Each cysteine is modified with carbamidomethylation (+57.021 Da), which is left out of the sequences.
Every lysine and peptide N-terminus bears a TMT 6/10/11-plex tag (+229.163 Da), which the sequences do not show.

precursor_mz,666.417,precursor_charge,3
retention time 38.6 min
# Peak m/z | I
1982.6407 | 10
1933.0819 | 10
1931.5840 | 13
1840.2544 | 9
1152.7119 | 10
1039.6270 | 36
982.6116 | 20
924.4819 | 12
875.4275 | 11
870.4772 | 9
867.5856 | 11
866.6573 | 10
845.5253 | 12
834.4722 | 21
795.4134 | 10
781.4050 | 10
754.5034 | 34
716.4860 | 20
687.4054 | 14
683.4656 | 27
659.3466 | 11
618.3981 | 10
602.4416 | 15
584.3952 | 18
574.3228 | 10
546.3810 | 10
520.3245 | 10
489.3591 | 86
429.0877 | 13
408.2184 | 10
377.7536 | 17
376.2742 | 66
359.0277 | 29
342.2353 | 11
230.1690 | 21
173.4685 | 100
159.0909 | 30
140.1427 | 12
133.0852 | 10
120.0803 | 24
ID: IIQVALDGLENILK [0.99]
Chemical formula: C86[13C]8H163N19[15N]2O25 | Theoretical neutral mass: 1996.2338 Da | Bonds covered: 11 of 13 | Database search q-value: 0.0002 | Protein: Importin subunit alpha (CTHT_0052900, G0SDT2) | Position in protein: 438-451 | Precursor neutral mass: 1996.229 Da
Interpreted peaks: y1 (376.2742) | y2 (489.3591) | y3 (602.4416) | y4 (716.4860) | y5 (845.5253) | b3 (584.3952) | b4 (683.4656) | b5 (754.5034) | b6 (867.5856) | b7 (982.6116) | b8 (1039.6270) | b9 (1152.7119) | cleaved tag (230.1690)

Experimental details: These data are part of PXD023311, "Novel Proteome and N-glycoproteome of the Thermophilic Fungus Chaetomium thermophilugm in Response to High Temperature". The sample was taken from Thermochaetoides thermophila. Mycelium ground in liquid nitrogen, phenol extraction, trypsin digestion, TMT-10plex labelling, high-pH reversed-phase fractionation; HILIC glycopeptide enrichment with PNGase F deglycosylation; nanoLC-MS/MS data-dependent acquisition on Orbitrap. Sample conditions: strain: CGMCC 3.17990; material: mycelium; medium: CCM medium; time: 3 days growth; temperature: 30, 50 and 55 °C mixed in one TMT set; fraction: 3. The proteins underwent trypsin digestion. Peptides were fragmented with HCD and the spectra were recorded on Q Exactive Plus.